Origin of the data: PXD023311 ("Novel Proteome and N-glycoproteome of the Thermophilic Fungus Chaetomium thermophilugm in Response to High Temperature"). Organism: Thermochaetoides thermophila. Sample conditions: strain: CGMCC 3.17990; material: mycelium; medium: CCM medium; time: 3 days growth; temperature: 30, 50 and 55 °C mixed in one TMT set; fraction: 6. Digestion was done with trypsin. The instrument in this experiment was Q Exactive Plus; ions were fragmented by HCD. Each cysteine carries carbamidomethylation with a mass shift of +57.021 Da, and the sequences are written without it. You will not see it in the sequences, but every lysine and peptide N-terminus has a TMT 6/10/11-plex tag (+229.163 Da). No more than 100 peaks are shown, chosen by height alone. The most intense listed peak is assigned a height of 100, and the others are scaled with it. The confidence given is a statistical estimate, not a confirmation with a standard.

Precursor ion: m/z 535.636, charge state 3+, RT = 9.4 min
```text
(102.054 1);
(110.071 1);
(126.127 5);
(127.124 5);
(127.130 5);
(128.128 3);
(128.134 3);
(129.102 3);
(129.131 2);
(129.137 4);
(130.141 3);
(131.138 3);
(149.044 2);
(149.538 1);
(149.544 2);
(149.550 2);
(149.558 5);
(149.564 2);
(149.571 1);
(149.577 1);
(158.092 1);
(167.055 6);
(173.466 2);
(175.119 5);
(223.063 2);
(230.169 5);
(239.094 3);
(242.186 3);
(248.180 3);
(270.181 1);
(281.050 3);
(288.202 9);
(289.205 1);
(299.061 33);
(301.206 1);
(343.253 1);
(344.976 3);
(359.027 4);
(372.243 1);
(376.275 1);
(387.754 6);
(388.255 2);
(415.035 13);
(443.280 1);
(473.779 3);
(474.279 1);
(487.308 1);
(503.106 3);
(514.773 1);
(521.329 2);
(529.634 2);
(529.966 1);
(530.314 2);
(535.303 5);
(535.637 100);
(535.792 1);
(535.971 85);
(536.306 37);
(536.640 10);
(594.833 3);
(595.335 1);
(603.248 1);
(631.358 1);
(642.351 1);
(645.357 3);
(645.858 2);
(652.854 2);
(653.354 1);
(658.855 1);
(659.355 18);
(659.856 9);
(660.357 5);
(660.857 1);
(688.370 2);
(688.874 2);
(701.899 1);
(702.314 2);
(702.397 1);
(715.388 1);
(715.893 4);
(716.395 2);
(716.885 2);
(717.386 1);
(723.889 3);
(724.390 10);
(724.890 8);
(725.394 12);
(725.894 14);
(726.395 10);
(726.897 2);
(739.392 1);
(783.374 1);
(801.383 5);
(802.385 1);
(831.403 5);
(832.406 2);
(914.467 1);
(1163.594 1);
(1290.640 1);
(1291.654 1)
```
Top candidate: AAASEGDKEIR (prob. 99%)
Calculated monoisotopic mass: 1603.8935 Da | Bond coverage: 9 of 10 | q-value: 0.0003 | Taxon: Chaetomium thermophilum | Precursor neutral mass: 1603.886 Da | Order not shown by the fragments: G6-D7
Peak labels:
imm(E): 102.054
reporter: 126.127
reporter: 127.124
reporter: 127.130
reporter: 128.128
reporter: 128.134
reporter: 129.131
reporter: 129.137
reporter: 130.141
reporter: 131.138
y1-NH3: 158.092
y1: 175.119
intact tag: 230.169
y2: 288.202
y2 M+1: 289.205
b1: 301.206
b2: 372.243
y4²⁺: 387.754
y4²⁺ M+1: 388.255
b3: 443.280
y6²⁺: 473.779
y6²⁺ M+1: 474.279
parent-H2O³⁺: 529.634
parent-H2O³⁺ M+1: 529.966
b4: 530.314
parent³⁺: 535.637
parent³⁺ M+1: 535.971
parent³⁺ M+2: 536.306
parent³⁺ M+3: 536.640
b8²⁺: 594.833
b8²⁺ M+1: 595.335
a5: 631.358
y10²⁺: 652.854
y10²⁺ M+1: 653.354
b5: 659.355
b5 M+1: 660.357
b10²⁺: 715.893
b10²⁺ M+1: 716.395
b7: 831.403
b7 M+1: 832.406